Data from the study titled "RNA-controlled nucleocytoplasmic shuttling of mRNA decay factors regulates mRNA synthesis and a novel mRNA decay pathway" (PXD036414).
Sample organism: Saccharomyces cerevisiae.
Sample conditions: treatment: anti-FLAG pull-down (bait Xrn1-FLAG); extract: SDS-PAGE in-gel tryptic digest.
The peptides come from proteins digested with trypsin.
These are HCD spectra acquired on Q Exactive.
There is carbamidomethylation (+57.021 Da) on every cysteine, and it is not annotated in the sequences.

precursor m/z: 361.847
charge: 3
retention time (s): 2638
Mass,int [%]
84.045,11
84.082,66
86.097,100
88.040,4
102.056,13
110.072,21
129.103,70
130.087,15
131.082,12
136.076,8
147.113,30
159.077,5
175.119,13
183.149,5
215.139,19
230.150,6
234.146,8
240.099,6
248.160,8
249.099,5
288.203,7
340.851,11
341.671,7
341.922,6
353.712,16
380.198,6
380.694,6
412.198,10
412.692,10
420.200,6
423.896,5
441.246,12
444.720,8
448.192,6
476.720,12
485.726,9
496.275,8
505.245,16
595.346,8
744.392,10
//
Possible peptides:
- LEQAHPNM[+15.9949]K (fairly high)
Modified residues: oxidation on M8
Share of listed intensity explained: 69%
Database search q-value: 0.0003
Source protein: Ribosome biogenesis protein MAK21 (MAK21, Q12176)
Protein positions: 438-446
Measured neutral mass: 1082.519 Da
Stretches of unproven order: E2-H5, P6-M8
Matched peaks: 147.113 y1, 505.245 y4, 485.726 y8²⁺, 129.103 y1-H2O, 130.087 y1-NH3, 230.150 y2-CH4SO, 441.246 y4-CH4SO, 412.692 y7-NH3²⁺, 476.720 y8-H2O²⁺, 215.139 a2, 420.200 internal AHPN, 84.045 immonium E-H2O, 84.082 immonium K-NH3, 86.097 immonium L/I, 102.056 immonium E, 110.072 immonium H